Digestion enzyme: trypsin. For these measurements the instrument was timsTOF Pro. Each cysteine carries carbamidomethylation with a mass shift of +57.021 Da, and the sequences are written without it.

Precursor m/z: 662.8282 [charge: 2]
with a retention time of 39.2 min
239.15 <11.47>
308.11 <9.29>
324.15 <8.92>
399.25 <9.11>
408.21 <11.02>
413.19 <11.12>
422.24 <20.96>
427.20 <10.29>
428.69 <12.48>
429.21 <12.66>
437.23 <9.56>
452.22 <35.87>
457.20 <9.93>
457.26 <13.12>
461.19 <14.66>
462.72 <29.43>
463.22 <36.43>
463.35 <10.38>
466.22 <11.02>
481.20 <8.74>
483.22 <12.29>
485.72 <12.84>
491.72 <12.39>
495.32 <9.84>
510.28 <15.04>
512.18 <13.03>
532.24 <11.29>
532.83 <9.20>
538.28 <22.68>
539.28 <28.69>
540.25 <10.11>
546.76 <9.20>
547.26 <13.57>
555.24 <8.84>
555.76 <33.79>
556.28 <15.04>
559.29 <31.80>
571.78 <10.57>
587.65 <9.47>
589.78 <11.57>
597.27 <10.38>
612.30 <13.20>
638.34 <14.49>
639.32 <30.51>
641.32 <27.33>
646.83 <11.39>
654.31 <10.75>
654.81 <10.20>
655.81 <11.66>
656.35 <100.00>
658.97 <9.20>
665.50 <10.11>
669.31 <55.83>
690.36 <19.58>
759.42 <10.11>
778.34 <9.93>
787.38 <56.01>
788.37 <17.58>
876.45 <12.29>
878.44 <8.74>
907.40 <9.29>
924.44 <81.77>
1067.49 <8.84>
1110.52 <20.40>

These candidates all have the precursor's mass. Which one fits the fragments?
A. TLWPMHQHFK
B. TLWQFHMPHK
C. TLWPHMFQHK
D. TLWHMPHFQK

Answer: D, TLWHMPHFQK. How many b and y ions does each candidate match? 7 for A, 6 for B, 7 for C and 13 for D.

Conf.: confident
Fragment assignments:
y5	656.35
y7	924.44
y6	787.38
b5	669.31
b7^2	452.22
y8^2	555.76
y4	559.29
y5-NH3	639.32
y7^2	462.72
b4	538.28
y3	422.24
y8	1110.52
y8-NH3^2	547.26
y9^2	612.30
b9^2	589.78
int(HFQ)	413.19
precursor-NH3^2	654.31
int(LWH)	437.23